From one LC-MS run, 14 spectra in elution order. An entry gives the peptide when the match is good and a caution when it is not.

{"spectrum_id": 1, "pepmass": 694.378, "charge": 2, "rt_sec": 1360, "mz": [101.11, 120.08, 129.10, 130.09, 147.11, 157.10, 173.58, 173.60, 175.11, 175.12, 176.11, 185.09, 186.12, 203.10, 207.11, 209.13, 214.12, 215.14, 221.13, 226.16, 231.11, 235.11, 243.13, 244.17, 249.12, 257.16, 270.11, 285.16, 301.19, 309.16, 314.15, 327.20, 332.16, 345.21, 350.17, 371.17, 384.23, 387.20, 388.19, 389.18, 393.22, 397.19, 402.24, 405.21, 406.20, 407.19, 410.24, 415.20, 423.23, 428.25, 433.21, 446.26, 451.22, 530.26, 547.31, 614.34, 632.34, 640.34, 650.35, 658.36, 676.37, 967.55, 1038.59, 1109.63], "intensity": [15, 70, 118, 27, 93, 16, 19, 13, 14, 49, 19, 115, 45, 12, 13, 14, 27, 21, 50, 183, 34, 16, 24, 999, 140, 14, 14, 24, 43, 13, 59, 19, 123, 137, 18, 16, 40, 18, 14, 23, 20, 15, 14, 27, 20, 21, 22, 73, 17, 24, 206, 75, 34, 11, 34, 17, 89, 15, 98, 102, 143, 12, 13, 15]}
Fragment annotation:
immonium K	101.11
y1-H2O	129.10
y1-NH3	130.09
y1	147.11
y2-H2O	226.16
y2	244.17
b3-H2O	270.11
y3-H2O	327.20
y3	345.21
y4-H2O	428.25
y4	446.26
Suggested sequence: SEADVLLNVTTPK via the M+1 peak
Estimated probability: 40%

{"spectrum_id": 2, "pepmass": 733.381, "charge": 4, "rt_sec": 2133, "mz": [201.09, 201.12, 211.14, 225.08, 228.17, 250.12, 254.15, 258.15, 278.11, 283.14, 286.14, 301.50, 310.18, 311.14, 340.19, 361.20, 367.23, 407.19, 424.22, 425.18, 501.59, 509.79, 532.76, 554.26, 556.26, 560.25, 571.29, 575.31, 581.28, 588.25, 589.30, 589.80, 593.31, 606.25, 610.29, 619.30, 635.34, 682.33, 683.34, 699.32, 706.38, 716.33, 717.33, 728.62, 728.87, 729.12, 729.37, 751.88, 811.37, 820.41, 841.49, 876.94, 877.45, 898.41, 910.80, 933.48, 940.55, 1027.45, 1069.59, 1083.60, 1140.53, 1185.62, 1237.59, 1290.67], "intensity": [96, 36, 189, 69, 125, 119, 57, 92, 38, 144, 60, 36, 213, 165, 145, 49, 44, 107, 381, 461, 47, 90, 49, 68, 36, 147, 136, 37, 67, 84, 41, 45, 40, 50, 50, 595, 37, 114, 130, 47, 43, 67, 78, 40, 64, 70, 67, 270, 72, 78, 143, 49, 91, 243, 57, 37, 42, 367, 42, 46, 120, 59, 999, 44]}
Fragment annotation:
b2	201.09
y12³⁺	501.59
y8²⁺	509.79
b9²⁺	532.76
b10²⁺	589.30
y5	635.34
y17³⁺	706.38
prec-H2O⁴⁺	728.62
prec-NH3⁴⁺	728.87
prec-NH3⁴⁺ iso1	729.12
prec-NH3⁴⁺ iso2	729.37
y12²⁺	751.88
y13²⁺	820.41
y21³⁺	877.45
b11	1290.67
Suggested sequence: EAVEVERHNLLHPEEEQRVPYVTR via the M+1 peak
Estimated probability: 80%

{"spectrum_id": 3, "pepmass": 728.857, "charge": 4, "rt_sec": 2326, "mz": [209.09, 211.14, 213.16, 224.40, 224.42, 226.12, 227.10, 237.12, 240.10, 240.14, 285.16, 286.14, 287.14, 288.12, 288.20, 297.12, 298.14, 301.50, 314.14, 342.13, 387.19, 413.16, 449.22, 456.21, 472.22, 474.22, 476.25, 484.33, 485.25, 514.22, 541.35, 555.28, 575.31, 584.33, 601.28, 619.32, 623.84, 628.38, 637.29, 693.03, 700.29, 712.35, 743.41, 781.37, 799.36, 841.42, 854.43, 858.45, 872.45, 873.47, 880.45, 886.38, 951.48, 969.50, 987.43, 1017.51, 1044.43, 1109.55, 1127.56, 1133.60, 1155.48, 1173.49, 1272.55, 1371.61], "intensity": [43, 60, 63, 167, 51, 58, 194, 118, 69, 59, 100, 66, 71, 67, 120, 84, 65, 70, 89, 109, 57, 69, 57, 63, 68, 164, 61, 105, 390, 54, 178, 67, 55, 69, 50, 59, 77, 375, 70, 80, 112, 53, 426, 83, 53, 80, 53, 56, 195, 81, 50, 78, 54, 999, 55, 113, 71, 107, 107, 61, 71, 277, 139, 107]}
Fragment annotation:
internal VL	213.16
b2-H2O	226.12
b2-NH3	227.10
internal VGQ	285.16
b5²⁺	286.14
internal QGT	287.14
internal ADT	288.12
y2	288.20
internal PEA	298.14
internal GQQ	314.14
internal PED	342.13
internal TGEV	387.19
b4-H2O	456.21
b4	474.22
y9-H2O²⁺	476.25
y4	484.33
y9²⁺	485.25
b10-NH3²⁺	514.22
y5	541.35
y11-H2O²⁺	555.28
y12-H2O²⁺	619.32
y6	628.38
y14-NH3²⁺	712.35
y7	743.41
y8-H2O	854.43
y8	872.45
b8	886.38
y9-H2O	951.48
y9	969.50
b9	987.43
b10	1044.43
y11-H2O	1109.55
y11	1127.56
b11-H2O	1155.48
b11	1173.49
b12	1272.55
b13	1371.61
Suggested sequence: DKETPEADTGEVVVGQQGTPEDSGPVLR via the M+2 peak
Estimated probability: 95%
Chemical formula: C121H196N34O49; Matched intensity: 73%; Cleavages seen: 16 of 27

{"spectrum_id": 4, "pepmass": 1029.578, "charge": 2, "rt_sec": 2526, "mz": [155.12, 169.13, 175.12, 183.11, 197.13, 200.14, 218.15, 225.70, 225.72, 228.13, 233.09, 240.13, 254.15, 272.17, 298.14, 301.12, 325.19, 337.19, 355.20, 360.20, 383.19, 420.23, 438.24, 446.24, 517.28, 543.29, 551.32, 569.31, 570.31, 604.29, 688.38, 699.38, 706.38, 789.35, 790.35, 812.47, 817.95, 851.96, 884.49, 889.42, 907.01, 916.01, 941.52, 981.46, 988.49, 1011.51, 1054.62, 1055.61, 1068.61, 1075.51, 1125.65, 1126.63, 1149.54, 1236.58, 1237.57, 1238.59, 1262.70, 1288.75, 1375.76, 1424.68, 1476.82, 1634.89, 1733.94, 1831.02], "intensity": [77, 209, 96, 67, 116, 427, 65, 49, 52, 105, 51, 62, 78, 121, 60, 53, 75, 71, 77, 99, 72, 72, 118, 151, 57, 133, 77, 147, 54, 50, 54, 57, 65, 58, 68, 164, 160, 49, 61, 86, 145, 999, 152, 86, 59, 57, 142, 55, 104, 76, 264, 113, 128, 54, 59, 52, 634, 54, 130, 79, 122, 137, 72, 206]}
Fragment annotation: -
Suggested sequence: no peptide assigned

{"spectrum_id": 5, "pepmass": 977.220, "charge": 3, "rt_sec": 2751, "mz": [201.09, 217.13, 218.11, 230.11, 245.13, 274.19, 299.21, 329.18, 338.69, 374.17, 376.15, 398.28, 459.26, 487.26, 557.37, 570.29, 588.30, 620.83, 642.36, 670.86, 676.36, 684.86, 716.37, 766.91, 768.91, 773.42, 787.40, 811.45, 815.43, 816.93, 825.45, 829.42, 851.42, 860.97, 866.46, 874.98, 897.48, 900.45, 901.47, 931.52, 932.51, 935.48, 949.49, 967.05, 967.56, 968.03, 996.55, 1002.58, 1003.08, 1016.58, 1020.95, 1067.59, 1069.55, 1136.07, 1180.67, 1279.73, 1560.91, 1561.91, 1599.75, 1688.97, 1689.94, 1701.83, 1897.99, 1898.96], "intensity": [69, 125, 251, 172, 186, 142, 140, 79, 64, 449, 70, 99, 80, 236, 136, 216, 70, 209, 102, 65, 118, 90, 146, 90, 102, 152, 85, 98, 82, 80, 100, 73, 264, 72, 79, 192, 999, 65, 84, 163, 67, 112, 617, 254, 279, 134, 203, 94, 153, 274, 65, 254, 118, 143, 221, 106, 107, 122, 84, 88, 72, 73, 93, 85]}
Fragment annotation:
b5²⁺	338.69
b11²⁺	620.83
y6	642.36
b13²⁺	684.86
b15²⁺	768.91
b6	773.42
b16-NH3²⁺	816.93
b16²⁺	825.45
b17²⁺	874.98
y9	897.48
b18²⁺	931.52
b19²⁺	967.05
y10	996.55
b20²⁺	1016.58
y11	1067.59
y12	1180.67
y16	1560.91
y16 iso1	1561.91
y18	1688.97
Suggested sequence: HRRPEPVAAPEGAPALVLAVPGTPAPTTR via the M+1 peak
Estimated probability: 90%
Chemical formula: C130H214N40O37; Matched intensity: 38%; Cleavages seen: 11 of 28

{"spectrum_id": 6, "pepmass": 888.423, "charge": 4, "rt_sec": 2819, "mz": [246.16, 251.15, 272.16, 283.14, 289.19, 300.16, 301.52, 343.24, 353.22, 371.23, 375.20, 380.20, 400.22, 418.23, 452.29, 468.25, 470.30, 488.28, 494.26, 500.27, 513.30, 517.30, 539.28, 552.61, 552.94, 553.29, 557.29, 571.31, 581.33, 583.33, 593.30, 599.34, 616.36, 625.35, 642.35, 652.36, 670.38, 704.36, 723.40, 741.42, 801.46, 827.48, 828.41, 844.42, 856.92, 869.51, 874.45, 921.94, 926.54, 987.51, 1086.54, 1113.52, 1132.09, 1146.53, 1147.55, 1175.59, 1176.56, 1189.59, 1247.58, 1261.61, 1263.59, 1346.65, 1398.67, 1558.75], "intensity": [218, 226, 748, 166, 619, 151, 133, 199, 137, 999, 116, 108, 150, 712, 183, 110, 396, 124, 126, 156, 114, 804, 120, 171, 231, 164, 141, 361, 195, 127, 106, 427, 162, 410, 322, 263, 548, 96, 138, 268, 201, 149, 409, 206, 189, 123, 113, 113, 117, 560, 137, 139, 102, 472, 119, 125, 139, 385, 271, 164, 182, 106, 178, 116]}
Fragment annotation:
y2	246.16
y3	375.20
y4	488.28
y9²⁺	494.26
y16³⁺	552.61
y16³⁺ iso1	552.94
y5	625.35
y16²⁺	828.41
y17²⁺	856.92
y9	987.51
b10	1113.52
y11	1175.59
b12	1398.67
y15	1558.75
Suggested sequence: SLEQSEGRPEWVFYEGPPTANGMPGAHHIEAR via the M+1 peak
Estimated probability: 90%
Chemical formula: C156H229N45O49S; Matched intensity: 20%; Cleavages seen: 11 of 31

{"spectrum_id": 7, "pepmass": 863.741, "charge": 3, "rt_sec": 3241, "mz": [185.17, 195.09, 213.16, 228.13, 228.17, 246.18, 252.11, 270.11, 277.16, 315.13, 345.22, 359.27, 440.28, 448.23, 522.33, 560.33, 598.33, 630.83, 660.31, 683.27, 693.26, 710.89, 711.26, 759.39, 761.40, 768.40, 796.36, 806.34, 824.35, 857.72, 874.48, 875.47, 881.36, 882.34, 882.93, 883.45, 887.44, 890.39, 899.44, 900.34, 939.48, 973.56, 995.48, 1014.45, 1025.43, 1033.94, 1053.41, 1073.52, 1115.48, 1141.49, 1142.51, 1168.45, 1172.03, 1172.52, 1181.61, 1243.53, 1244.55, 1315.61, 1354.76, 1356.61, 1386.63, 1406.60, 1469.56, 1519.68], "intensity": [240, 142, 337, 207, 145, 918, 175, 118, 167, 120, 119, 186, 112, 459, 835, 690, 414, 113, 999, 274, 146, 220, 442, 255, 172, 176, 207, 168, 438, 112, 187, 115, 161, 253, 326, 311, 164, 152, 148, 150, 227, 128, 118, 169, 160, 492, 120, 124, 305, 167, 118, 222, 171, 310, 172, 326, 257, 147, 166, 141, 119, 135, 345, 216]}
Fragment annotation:
internal LV-CO	185.17
internal LV	213.16
internal LGG	228.13
y2-H2O	228.17
y2	246.18
internal NH	252.11
b3-H2O	270.11
internal YL	277.16
y3	359.27
y4	522.33
y9²⁺	560.33
a7	683.27
b7-H2O	693.26
y11²⁺	710.89
b7	711.26
y12-H2O²⁺	759.39
y12²⁺	768.40
a8	796.36
b8-H2O	806.34
b8	824.35
prec-NH3³⁺	857.72
y15²⁺	882.93
y16²⁺	939.48
b19-NH3²⁺	1025.43
b19²⁺	1033.94
b11	1053.41
b20²⁺	1115.48
b12	1168.45
b21²⁺	1172.03
b21²⁺ iso1	1172.52
b14	1469.56
Suggested sequence: ATN[Deamidated]GDNHLGGDDWDQRVVDYLVK via the M+1 peak
Estimated probability: 80%
Not ruled out: ATNGDN[Deamidated]HLGGDDWDQRVVDYLVK via the M+1 peak 10%

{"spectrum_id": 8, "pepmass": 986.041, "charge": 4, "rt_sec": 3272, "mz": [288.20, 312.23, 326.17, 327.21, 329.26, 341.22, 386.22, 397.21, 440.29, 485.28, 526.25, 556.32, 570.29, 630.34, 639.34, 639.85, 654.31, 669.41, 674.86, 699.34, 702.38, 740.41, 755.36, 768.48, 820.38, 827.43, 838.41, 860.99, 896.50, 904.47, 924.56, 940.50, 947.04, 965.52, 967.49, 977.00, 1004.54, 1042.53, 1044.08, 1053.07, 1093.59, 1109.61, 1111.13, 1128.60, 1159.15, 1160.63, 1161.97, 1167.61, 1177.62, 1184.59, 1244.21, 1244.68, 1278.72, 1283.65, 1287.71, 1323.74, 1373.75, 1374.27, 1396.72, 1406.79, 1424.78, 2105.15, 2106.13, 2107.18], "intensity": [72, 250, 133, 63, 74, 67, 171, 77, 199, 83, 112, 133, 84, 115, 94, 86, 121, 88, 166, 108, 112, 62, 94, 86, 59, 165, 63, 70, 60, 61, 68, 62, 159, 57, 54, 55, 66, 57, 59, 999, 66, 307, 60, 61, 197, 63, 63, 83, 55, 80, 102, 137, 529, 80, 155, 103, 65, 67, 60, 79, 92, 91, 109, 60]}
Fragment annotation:
b3	312.23
internal PLD	326.17
internal LAVG	341.22
y4	386.22
internal PLDA	397.21
b4	440.29
y5	485.28
internal PLDAE	526.25
y6	556.32
y13²⁺	639.85
internal PLDAEQ	654.31
y7	669.41
y21³⁺	740.41
y8	768.48
y10	924.56
b9	965.52
b10	1093.59
b11-NH3	1177.62
y24²⁺	1244.68
y13	1278.72
y26²⁺	1323.74
y27²⁺	1374.27
y14	1406.79
y28²⁺	1424.78
y20	2106.13
Suggested sequence: IVVQPLDAEQTTASGLVIPDTAK[Carboxymethyl]EKPQEGVVLAVGPGR
Estimated probability: 20%
Not ruled out: IVVQPLDAEQTTASGLVIPDTAKEK[Carboxymethyl]PQEGVVLAVGPGR 20%
The fragments leave the site open.

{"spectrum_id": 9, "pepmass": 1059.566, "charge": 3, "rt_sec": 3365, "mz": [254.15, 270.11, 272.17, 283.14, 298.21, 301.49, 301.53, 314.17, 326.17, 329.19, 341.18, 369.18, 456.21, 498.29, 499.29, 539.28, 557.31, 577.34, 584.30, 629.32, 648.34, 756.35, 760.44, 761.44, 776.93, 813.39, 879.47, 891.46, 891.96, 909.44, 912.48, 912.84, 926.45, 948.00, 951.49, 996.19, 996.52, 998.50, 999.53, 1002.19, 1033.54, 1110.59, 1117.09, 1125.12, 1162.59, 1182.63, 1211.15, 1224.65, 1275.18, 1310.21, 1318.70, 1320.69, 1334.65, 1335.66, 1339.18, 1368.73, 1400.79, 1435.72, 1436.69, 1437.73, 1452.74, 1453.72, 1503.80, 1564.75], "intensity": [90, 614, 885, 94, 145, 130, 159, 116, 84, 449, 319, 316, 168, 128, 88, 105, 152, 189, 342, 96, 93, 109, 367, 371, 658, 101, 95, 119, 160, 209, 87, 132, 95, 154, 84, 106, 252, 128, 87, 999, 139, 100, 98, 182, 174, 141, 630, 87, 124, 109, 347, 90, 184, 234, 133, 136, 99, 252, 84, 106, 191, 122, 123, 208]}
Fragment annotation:
internal PGD	270.11
y2	272.17
y3	329.19
internal PGDV	369.18
internal PGDVS	456.21
b6	539.28
y5	557.31
y10²⁺	577.34
b12²⁺	584.30
y14²⁺	776.93
y16²⁺	891.46
y16²⁺ iso1	891.96
b10-NH3	909.44
b10	926.45
y17²⁺	948.00
y28³⁺	1002.19
y20²⁺	1125.12
y21²⁺	1182.63
y22²⁺	1211.15
y23²⁺	1275.18
y24-NH3²⁺	1310.21
y24²⁺	1318.70
Suggested sequence: GLPGDVSKGDQILINDGNVELRVVEVEGPR via the M+2 peak
Estimated probability: 90%
Chemical formula: C136H228N40O47; Matched intensity: 54%; Cleavages seen: 14 of 29

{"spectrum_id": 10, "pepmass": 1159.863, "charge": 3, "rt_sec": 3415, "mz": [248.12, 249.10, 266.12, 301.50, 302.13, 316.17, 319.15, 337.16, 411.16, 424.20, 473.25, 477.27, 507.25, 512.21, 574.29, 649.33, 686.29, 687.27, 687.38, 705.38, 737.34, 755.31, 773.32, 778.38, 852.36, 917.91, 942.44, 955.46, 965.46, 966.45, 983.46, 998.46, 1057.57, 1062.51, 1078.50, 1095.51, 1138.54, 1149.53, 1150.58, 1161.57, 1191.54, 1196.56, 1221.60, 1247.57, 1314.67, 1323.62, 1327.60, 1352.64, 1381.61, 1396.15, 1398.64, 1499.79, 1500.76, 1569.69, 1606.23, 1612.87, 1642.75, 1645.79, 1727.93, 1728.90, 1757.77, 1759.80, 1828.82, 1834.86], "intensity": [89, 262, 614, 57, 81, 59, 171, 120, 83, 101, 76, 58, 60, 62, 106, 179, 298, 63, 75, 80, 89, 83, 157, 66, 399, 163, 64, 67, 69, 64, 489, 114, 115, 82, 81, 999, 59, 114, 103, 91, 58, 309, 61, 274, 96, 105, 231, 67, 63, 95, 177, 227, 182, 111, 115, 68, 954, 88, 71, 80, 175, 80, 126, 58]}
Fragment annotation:
b2-H2O	248.12
b2-NH3	249.10
b2	266.12
y7-H2O²⁺	316.17
b3-H2O	319.15
b3	337.16
internal SHAD	411.16
b4	424.20
y5	507.25
y7	649.33
b6	686.29
b7-H2O	755.31
b7	773.32
y8	778.38
b8-H2O	852.36
b17²⁺	917.91
a9	955.46
b9-H2O	965.46
b18²⁺	966.45
b9	983.46
y10	998.46
b10-H2O	1062.51
y11-NH3	1078.50
y11	1095.51
b22²⁺	1191.54
y12	1196.56
y24²⁺	1247.57
b12	1323.62
y13	1327.60
y26²⁺	1352.64
y14-NH3	1381.61
y27²⁺	1396.15
y14	1398.64
y31²⁺	1606.23
y16	1642.75
y17	1757.77
y18	1828.82
Suggested sequence: HQASFDSPLPGWTSHADPFAMTPGYEAASGSTR via the M+1 peak
Estimated probability: 99%
Chemical formula: C153H218N42O50S; Matched intensity: 76%; Cleavages seen: 19 of 32

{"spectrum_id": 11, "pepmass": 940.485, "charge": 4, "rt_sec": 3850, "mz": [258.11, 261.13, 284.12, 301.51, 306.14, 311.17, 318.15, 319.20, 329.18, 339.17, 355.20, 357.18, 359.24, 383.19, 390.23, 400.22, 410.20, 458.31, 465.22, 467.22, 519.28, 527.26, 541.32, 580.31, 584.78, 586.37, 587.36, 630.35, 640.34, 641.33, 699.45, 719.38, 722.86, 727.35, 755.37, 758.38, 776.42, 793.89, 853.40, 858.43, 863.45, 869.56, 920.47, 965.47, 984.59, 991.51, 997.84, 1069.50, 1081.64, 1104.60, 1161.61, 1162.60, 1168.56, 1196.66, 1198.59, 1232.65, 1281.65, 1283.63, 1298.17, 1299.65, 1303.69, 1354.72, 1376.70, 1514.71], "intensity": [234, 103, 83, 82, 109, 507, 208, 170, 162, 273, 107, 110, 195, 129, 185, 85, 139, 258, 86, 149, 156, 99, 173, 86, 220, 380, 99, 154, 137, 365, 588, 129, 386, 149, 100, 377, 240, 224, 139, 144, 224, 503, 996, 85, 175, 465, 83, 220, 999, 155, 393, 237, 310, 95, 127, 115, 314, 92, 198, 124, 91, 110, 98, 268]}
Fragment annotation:
b3	258.11
internal GIM[Oxidation]	318.15
a4	329.18
b4-H2O	339.17
b4	357.18
y3	359.24
internal GVPE	383.19
b5-H2O	410.20
y4	458.31
internal M[Oxidation]LFG	465.22
b6-H2O	467.22
y10²⁺	541.32
b7-H2O	580.31
y5	586.37
y6	699.45
b8-H2O	727.35
b9	858.43
y8	869.56
y9	984.59
y10	1081.64
b12	1161.61
y11	1196.66
y25²⁺	1298.17
y13	1354.72
Suggested sequence: EAGVAGIM[Oxidation]LFGVPEDEKKDGLGTAGTDPDGILQVAIR via the M+3 peak
Estimated probability: 90%
Chemical formula: C163H267N43O56S; Matched intensity: 42%; Cleavages seen: 13 of 36

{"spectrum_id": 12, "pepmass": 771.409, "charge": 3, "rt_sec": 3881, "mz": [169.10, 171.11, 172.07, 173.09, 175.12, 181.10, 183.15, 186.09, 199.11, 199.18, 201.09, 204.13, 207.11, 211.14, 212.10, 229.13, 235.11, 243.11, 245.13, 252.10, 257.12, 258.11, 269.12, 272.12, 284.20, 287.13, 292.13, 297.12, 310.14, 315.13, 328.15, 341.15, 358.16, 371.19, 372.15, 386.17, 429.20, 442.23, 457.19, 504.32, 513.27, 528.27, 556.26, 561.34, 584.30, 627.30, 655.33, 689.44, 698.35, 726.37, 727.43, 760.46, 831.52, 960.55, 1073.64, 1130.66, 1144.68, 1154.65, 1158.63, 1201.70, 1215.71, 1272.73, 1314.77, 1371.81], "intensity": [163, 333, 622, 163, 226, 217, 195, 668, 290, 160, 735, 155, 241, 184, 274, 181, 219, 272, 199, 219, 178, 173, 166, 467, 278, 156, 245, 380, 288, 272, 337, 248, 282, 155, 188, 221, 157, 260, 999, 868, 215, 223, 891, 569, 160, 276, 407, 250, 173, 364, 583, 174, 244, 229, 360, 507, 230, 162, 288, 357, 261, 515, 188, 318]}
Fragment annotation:
b3	186.09
y1	204.13
internal GAE	258.11
internal AEA	272.12
a4	287.13
b4-H2O	297.12
internal PTE-H2O	310.14
b4	315.13
internal PTE	328.15
internal EEV	358.16
internal AGLE	371.19
b5	386.17
internal PTEE	457.19
internal PTEEV	556.26
y4	561.34
internal PTEEVV	655.33
y5	689.44
y14-NH3²⁺	727.43
y6	760.46
y7	831.52
y8	960.55
y9	1073.64
y10	1130.66
y11	1201.70
y12	1272.73
y13	1371.81
Suggested sequence: GGAEAPTEEVVAAGLEAAKPFIK[Carbamidomethyl]
Estimated probability: 40%
Not ruled out: GGAEAPTEEVVAAGLEAAK[Carbamidomethyl]PFIK 30%
The fragments leave the site open.

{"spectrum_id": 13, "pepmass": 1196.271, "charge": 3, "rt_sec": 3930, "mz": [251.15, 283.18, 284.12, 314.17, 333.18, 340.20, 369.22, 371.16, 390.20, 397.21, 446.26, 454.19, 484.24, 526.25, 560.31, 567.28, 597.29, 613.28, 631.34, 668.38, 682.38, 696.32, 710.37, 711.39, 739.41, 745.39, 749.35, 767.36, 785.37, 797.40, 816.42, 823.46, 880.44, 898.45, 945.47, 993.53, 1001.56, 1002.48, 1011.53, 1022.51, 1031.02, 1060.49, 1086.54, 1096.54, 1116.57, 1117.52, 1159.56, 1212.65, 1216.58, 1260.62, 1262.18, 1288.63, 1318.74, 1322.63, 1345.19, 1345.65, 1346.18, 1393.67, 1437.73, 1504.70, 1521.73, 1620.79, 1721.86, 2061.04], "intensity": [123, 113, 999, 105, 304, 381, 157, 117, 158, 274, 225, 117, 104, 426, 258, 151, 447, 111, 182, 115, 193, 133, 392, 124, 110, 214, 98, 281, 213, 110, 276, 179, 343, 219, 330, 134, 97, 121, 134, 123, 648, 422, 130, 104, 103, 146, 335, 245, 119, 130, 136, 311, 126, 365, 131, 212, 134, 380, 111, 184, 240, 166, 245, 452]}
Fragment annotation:
internal PAD	284.12
internal LEA	314.17
y3	333.18
internal PGK[Carbamidomethyl]	340.20
internal SPAD	371.16
internal PADL	397.21
y4	446.26
b5-H2O	454.19
internal PADLE	526.25
y5	560.31
b6-H2O	567.28
internal PADLEA	597.29
y6	631.34
internal PGK[Carbamidomethyl]TVQ	668.38
b7-H2O	696.32
y7	745.39
b8-H2O	767.36
b8	785.37
y8	816.42
b9-H2O	880.44
b9	898.45
y9	945.47
b10-H2O	993.53
b10	1011.53
y19-NH3²⁺	1022.51
y19²⁺	1031.02
y10	1060.49
y20-H2O²⁺	1086.54
y11	1159.56
y24²⁺	1288.63
y12	1322.63
y13	1393.67
y14-NH3	1504.70
y14	1521.73
y15	1620.79
y16	1721.86
y19	2061.04
Suggested sequence: TSPADLEALLGSEIEPGK[Carbamidomethyl]TVQAYVDEANANLGEK
Estimated probability: 70%

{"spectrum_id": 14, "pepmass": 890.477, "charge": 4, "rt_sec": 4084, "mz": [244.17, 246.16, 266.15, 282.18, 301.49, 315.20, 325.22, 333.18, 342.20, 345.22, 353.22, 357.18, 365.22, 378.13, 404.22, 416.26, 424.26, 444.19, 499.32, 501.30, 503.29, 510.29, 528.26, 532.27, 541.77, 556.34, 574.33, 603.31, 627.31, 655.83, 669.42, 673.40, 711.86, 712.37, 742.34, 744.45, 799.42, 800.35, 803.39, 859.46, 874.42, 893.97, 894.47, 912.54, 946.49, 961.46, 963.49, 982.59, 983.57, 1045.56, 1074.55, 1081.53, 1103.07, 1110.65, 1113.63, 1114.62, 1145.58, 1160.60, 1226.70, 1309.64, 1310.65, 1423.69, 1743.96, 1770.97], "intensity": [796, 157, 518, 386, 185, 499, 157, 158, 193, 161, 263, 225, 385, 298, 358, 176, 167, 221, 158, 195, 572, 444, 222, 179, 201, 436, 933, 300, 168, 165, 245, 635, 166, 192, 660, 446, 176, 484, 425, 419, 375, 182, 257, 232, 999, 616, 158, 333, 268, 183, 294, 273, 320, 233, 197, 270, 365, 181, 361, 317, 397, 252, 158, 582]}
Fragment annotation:
y2	246.16
internal PPA	266.15
b3	342.20
y3	345.22
internal DAVA	357.18
internal PPAV	365.22
internal FDD	378.13
y4	416.26
y5	503.29
b5	528.26
y6	574.33
internal PPAVFD	627.31
y7	673.40
y14²⁺	711.86
y14²⁺ iso1	712.37
y8	744.45
y9	859.46
y18²⁺	893.97
y18²⁺ iso1	894.47
y10	946.49
y11	1045.56
b10	1110.65
y12	1160.60
b16	1770.97
Suggested sequence: ILDGELLSLRPFSESLPPAVFDDVSDAVASAVAR via the M+2 peak
Estimated probability: 90%
Chemical formula: C159H254N40O52; Matched intensity: 41%; Cleavages seen: 16 of 33

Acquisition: Sample source (organism): Streptomyces peucetius subsp. caesius. Digestion protease: trypsin. Which instrument and fragmentation? Q Exactive HF and HCD.